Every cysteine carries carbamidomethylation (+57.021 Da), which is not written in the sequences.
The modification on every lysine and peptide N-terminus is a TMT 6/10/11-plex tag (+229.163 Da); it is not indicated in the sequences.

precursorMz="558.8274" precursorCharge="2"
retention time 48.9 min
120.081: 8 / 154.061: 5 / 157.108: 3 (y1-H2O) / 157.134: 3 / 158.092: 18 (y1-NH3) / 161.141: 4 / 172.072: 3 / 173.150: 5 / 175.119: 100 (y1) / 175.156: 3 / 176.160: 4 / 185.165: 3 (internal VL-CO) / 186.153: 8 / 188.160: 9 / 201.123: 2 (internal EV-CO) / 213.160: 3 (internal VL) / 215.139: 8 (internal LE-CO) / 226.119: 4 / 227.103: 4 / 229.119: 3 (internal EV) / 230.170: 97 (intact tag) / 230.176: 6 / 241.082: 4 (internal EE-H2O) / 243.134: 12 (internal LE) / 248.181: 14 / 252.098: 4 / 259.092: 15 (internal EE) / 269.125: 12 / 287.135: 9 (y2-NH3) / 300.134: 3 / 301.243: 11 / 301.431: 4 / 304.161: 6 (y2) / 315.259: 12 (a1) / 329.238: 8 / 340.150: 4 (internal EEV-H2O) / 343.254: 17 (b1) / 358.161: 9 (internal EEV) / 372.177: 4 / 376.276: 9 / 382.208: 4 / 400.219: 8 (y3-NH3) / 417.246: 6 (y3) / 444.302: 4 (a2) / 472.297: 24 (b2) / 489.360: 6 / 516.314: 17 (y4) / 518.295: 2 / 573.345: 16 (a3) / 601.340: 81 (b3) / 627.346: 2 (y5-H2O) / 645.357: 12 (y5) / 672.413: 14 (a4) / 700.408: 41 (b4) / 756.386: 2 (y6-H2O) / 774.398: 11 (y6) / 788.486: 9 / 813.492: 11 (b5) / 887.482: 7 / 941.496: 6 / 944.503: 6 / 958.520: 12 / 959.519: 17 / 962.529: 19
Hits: {"LEEVLER": "90%", "LEEVIER": "5%"}
These differ only by I and L, which have the same mass.
PTMs: only the fixed ones
Calculated mass: 1115.6389 Da
Bonds covered: 6 of 6
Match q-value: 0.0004
Order not shown by the fragments: none

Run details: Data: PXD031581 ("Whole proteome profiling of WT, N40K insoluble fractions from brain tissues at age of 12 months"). Sample from Mus musculus. Sample details: run type: fraction series; material: hippocampus; time: 12 months of age; extract: RIPA-insoluble fraction (8 M urea, 2% SDS); tmt mix: wild type and N40K transgenic; fraction: 33. The proteins were cleaved with trypsin. Spectra from Q Exactive HF, fragmentation method HCD.